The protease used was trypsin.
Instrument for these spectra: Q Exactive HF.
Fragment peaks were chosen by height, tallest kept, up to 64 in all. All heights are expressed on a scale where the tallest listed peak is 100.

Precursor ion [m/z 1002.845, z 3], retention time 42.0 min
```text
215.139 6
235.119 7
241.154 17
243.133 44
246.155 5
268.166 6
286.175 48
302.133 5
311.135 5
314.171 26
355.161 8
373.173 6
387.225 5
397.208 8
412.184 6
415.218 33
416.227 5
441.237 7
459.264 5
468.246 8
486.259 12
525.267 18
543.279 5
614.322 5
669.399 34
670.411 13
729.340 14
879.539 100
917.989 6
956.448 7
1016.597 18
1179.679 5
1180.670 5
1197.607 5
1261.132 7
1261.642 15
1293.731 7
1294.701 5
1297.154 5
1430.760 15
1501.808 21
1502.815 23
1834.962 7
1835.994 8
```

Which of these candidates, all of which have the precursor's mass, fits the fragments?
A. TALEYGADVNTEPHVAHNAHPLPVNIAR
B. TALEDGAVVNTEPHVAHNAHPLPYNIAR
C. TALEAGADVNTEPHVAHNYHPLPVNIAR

C, that is, TALEAGADVNTEPHVAHNYHPLPVNIAR. The b and y ion matches total 6 for A, 3 for B and 17 for C.

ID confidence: 99%
Peaks accounted for:
215.139  int. LE-CO
235.119  int. PH
243.133  int. LE
246.155  y2
268.166  b3-H2O
286.175  b3
314.171  int. ALE
387.225  a4
397.208  b4-H2O
415.218  b4
468.246  b5-H2O
486.259  b5
525.267  b6-H2O
543.279  b6
614.322  b7
669.399  y6
729.340  b8
879.539  y8
917.989  y16++
1016.597  y9
1179.679  y10
1261.132  y23++
1261.642  y23++ 13C
1293.731  y11
1430.760  y12
1501.808  y13
1502.815  y13 13C
1834.962  y16